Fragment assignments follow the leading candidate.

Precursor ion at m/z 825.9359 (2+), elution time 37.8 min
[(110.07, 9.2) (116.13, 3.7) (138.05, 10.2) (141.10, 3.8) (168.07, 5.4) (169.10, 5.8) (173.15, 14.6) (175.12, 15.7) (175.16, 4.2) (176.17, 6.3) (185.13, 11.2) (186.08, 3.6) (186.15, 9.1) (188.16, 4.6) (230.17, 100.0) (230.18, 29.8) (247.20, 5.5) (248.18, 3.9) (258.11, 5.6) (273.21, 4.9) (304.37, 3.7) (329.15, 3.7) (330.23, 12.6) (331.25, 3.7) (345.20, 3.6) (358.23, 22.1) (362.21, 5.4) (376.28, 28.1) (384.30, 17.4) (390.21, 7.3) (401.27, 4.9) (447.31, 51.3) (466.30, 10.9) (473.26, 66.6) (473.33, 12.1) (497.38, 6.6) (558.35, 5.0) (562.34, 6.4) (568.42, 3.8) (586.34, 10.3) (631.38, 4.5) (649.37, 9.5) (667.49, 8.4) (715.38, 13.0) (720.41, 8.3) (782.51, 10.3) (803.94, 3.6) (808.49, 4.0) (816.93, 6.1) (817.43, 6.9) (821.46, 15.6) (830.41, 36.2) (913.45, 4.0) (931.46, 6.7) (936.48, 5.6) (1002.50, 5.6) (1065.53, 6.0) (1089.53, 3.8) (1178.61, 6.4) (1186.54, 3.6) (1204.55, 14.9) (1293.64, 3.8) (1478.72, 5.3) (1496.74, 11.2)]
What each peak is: 376.28 y1 | 447.31 y2 | 562.34 y3 | 649.37 y4 | 720.41 y5 | 821.46 y6 | 936.48 y7 | 1065.53 y8 | 1178.61 y9 | 1293.64 y10 | 358.23 b1 | 473.26 b2 | 586.34 b3 | 715.38 b4 | 830.41 b5 | 931.46 b6 | 1002.50 b7 | 1089.53 b8 | 1204.55 b9 | 913.45 b6-H2O | 1186.54 b9-H2O | 330.23 a1 | 558.35 a3 | 816.93 precursor-H2O(2+) | 817.43 precursor-NH3(2+) | 230.17 tag ion
Shortlist: {"[TMT6plex]-QDIEDTASDAK[TMT6plex]": "99%"}
PTMs: a TMT 6/10/11-plex tag on the N-terminus and a TMT 6/10/11-plex tag on K11
Chemical formula: C63[13C]8H117N15[15N]2O27
Monoisotopic mass: 1649.8514 Da
Mass error: +3.5 ppm
Intensity explained: 61%
Bonds covered: 10 of 10
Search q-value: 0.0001
Order not fixed by the main ion series: none

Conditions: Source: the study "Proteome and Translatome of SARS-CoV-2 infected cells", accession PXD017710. The origin of the sample is Homo sapiens. Experimental condition: run type: fraction series; material: cells; fraction: 1. Protease for the digest: trypsin. Instrument: Q Exactive HF, HCD.